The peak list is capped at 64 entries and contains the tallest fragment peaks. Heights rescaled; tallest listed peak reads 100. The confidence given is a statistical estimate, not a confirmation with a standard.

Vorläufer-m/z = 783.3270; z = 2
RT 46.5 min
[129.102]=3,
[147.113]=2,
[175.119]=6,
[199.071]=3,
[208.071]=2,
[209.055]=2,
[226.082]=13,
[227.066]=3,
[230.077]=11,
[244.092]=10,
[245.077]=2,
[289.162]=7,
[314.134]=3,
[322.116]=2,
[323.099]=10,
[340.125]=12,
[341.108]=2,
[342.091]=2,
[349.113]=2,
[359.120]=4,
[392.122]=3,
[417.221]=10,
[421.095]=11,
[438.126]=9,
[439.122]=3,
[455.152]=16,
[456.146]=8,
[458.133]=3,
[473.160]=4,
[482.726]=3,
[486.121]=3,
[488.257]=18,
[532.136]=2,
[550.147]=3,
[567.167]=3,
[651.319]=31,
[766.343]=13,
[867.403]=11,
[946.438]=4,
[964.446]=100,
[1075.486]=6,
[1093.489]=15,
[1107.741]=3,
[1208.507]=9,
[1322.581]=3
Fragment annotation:
m/z 175.12: y1
m/z 289.16: y2
m/z 417.22: y3
m/z 488.26: y4
m/z 651.32: y5
m/z 766.34: y6
m/z 964.45: y8
m/z 482.73: y8++
m/z 1093.49: y9
m/z 1208.51: y10
m/z 244.09: b2
m/z 473.16: b4
m/z 946.44: y8-H2O
m/z 1075.49: y9-H2O
m/z 226.08: b2-H2O
m/z 227.07: b2-NH3
m/z 340.13: b3-H2O
m/z 341.11: b3-NH3
m/z 455.15: b4-H2O
m/z 230.08: int. ND
m/z 245.08: int. DE
m/z 314.13: int. PTD
m/z 359.12: int. NDE
Assignment: ENNDEPTDYAQNR - very high, 99%
Modifications: none; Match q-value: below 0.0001; Source protein: RRM domain-containing protein (LOC100818300, I1KWE5)

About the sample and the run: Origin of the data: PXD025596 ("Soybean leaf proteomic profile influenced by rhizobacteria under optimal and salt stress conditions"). Sample from Glycine max. Sample conditions: material: leaf; setting: growth chamber, vermiculite; time: 28 days after planting. The sample was digested using trypsin. Instrument: Q Exactive HF.